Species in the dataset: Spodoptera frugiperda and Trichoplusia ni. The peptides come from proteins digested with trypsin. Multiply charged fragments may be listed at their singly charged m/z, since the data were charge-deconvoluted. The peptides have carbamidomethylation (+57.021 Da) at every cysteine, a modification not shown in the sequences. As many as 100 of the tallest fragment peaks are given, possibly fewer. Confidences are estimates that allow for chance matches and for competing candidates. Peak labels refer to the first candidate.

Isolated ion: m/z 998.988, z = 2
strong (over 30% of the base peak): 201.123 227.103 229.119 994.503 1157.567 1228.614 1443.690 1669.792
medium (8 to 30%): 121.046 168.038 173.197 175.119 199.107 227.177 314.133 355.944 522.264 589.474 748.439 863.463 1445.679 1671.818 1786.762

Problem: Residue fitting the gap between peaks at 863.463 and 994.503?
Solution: Spacing 131.040 -> methionine (M), residue mass 131.040.

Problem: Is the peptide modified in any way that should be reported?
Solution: The answer is no.

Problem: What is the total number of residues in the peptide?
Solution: Its length is 17 residues.

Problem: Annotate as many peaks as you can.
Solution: y1 175.119, y4 522.264, y6 748.439, y7 863.463, y8 994.503, y9 1157.567, y10 1228.614, y12 1443.690, y14 1669.792, b2 229.119, a2 201.123, int(PE-CO) 199.107, int(PE) 227.103, int(LL) 227.177, int(PES) 314.133

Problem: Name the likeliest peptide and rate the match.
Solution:
1) DLVPESQAYMDLLAFER - confident

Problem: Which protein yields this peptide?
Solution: Brahma-associated protein of 60 kDa isoform X1 (LOC118266861, A0A9R0E5D8, Spodoptera frugiperda), residues 145 to 161; the same sequence is also encoded elsewhere (other genes: 2).

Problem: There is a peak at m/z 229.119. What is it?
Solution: The m/z 229.119 peak is b2, meaning the first 2 residues (DL), charge 1+.

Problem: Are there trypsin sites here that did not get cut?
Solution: Missed sites: 0.